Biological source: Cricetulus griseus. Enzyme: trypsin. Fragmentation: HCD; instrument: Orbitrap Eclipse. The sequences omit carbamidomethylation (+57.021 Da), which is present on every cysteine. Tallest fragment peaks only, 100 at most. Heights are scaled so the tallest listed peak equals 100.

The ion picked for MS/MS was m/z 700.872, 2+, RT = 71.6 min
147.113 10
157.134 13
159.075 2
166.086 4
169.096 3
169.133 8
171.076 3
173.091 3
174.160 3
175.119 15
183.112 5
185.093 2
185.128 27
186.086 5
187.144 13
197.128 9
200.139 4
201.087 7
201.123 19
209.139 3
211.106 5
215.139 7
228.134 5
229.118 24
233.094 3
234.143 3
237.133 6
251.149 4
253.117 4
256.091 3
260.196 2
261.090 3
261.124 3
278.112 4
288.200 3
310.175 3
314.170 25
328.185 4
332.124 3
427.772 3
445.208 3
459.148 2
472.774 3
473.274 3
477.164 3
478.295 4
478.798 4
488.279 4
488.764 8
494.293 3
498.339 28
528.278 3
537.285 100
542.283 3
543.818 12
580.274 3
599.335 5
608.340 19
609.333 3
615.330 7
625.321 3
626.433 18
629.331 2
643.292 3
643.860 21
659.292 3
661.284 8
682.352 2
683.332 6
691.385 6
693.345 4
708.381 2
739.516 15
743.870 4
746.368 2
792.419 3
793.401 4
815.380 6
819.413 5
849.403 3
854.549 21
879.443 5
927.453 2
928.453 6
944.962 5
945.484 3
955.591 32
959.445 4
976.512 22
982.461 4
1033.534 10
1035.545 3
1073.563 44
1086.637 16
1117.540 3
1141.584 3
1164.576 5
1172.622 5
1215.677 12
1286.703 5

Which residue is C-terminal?
Residue: lysine (K).

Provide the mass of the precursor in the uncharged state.
A neutral mass of 1399.729 Da follows from (m/z − 1.00728) × 2.

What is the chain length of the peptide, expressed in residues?
13 amino acid residues.

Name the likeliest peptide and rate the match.
EVVPPSVIMSSQK (prob. 99%)

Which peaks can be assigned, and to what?
y1: 147.113
a2: 201.123
b2-H2O: 211.106
b2: 229.118
b3-H2O: 310.175
b3: 328.185
y9++: 488.764
internal-PPSVI: 494.293
y10-H2O++: 528.278
y10++: 537.285
y5: 580.274
b6: 609.333
b7: 708.381
y7: 792.419
y8: 879.443
y9: 976.512
y10: 1073.563
y11: 1172.622